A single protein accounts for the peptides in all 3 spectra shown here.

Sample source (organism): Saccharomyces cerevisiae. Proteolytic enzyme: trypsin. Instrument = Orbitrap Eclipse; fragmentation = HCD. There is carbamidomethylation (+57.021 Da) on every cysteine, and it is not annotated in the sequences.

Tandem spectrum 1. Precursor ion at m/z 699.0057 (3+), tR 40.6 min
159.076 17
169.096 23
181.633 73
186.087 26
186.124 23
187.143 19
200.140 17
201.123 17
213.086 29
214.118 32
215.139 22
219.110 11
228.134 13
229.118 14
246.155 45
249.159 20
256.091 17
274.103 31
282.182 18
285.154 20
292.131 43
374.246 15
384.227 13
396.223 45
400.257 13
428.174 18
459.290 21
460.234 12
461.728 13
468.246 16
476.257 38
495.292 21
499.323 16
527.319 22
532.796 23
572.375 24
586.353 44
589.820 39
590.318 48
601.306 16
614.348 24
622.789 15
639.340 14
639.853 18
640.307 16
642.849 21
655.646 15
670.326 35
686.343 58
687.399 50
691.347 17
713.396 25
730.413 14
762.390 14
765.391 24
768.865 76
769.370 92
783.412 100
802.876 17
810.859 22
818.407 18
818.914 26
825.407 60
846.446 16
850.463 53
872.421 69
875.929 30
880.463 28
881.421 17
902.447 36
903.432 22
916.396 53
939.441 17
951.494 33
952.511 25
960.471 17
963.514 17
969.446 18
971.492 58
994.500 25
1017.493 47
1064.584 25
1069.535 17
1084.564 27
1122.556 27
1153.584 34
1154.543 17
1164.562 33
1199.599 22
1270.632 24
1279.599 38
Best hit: ASDATLGSIDFGDDENIAKR
Confidence: 0.90
Assignments: {"159.076": "b2", "256.091": "b3-18", "274.103": "b3", "374.246": "y3", "428.174": "b5-18", "713.396": "y6-17", "730.413": "y6", "768.865": "y14^2", "769.370": "y14^2 iso1", "825.407": "y15^2", "875.929": "y16^2", "902.447": "y17-18^2", "960.471": "y8", "1017.493": "y9", "1164.562": "y10"}
Apparently also in the isolation window: KADIVWPDLDAR [z=2] - b2 200.140, y2 246.155, b5 527.319, y6 686.343, y7 872.421, y8 971.492, b10 1153.584, y10 1199.599, y11 1270.632

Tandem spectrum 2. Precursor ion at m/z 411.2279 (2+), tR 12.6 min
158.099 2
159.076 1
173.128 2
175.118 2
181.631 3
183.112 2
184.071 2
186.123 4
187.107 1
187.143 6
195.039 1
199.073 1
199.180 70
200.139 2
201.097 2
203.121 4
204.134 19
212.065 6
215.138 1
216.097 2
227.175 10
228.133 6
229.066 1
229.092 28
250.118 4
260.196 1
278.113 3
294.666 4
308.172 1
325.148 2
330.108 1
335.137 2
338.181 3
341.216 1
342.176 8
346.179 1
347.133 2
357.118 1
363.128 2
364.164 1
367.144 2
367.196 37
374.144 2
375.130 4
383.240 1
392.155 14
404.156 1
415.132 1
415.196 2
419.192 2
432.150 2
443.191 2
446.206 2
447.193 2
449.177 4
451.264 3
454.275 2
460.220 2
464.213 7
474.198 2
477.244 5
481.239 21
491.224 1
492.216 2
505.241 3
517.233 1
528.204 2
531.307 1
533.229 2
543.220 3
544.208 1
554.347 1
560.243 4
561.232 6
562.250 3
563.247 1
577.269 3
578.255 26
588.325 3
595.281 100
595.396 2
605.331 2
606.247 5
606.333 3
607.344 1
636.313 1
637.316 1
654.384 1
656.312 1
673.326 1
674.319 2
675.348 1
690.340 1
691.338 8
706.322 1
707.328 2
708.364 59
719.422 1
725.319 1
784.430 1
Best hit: LLNNYGK
Confidence: 0.99
Assignments: {"186.123": "y2-18", "187.107": "y2-17", "199.180": "a2", "200.139": "int LN-28", "201.097": "int NN-28", "204.134": "y2", "227.175": "b2", "228.133": "int LN", "229.092": "int NN", "250.118": "int NY-28", "278.113": "int NY", "335.137": "int NYG", "341.216": "b3", "342.176": "int LNN", "367.196": "y3", "392.155": "int NNY", "449.177": "int NNYG", "464.213": "y4-17", "481.239": "y4", "505.241": "int LNNY", "578.255": "y5-17", "595.281": "y5", "675.348": "b6", "691.338": "y6-17", "708.364": "y6"}

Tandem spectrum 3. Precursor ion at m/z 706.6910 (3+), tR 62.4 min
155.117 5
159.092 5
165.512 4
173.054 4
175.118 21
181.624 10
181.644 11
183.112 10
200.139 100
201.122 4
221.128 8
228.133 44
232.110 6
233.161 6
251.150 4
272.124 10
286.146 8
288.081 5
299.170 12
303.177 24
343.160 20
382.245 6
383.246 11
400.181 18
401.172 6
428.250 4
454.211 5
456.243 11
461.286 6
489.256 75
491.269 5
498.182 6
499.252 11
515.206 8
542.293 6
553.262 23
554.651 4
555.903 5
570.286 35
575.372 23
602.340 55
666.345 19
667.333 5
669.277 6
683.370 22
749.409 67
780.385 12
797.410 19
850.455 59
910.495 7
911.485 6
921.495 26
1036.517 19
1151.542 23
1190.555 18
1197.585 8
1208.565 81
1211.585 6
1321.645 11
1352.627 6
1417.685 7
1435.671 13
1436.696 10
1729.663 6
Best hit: NIGDVAINIGDDATFLWQR
Confidence: 0.99
Assignments: {"159.092": "imm. W", "173.054": "int GD", "175.118": "y1", "200.139": "a2", "228.133": "b2", "272.124": "int GDV", "288.081": "int GDD", "299.170": "int AIN", "303.177": "y2", "343.160": "int GDVA", "400.181": "b4", "489.256": "y3", "499.252": "b5", "542.293": "a6", "553.262": "b6-17", "570.286": "b6", "602.340": "y4", "666.345": "b7-17", "683.370": "b7", "749.409": "y5", "780.385": "b8-17", "797.410": "b8", "850.455": "y6", "910.495": "b9", "921.495": "y7", "1036.517": "y8", "1151.542": "y9", "1190.555": "y10-18", "1208.565": "y10", "1321.645": "y11", "1352.627": "b14-17", "1417.685": "y12-18"}

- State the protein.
  Metal resistance protein YCF1 (YCF1, P39109).